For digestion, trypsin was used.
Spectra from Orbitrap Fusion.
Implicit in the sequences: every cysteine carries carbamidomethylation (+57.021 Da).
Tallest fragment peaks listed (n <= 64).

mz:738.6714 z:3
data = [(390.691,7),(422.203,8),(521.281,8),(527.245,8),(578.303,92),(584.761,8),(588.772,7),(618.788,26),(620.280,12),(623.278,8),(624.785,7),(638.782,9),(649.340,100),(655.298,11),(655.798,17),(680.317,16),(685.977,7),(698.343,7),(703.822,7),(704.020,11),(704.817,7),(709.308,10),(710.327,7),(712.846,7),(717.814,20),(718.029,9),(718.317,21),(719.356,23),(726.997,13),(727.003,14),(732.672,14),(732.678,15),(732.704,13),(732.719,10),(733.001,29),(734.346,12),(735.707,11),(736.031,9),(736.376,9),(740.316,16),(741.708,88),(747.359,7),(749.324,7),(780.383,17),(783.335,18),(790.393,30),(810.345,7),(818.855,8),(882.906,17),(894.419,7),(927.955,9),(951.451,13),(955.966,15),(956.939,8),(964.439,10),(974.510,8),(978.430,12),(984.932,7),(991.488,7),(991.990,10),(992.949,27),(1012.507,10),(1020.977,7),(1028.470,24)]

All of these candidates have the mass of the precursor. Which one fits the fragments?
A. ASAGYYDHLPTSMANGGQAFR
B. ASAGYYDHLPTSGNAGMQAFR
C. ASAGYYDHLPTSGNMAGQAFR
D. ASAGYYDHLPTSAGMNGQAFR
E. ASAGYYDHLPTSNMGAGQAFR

C, which is ASAGYYDHLPTSGNMAGQAFR. Looking at matched b and y ions, we get 11 for A, 13 for B, 17 for C, 11 for D and 13 for E.

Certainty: very high, 99%
Fragment annotation: {"y7(2+)": 390.691, "y4": 521.281, "y5": 578.303, "b11(2+)": 588.772, "y12(2+)": 618.788, "b12-H2O(2+)": 623.278, "y6": 649.340, "y19(3+)": 685.977, "b14-NH3(2+)": 709.308, "b14(2+)": 717.814, "b14(2+)+i": 718.317, "precursor-H2O(3+)": 732.672, "precursor-NH3(3+)": 733.001, "y7": 780.383, "b15(2+)": 783.335, "b16-NH3(2+)": 810.345, "b16(2+)": 818.855, "y16(2+)": 882.906, "y8": 894.419, "y9": 951.451, "y17(2+)": 964.439, "b9": 978.430, "y18(2+)": 992.949, "y19(2+)": 1028.470}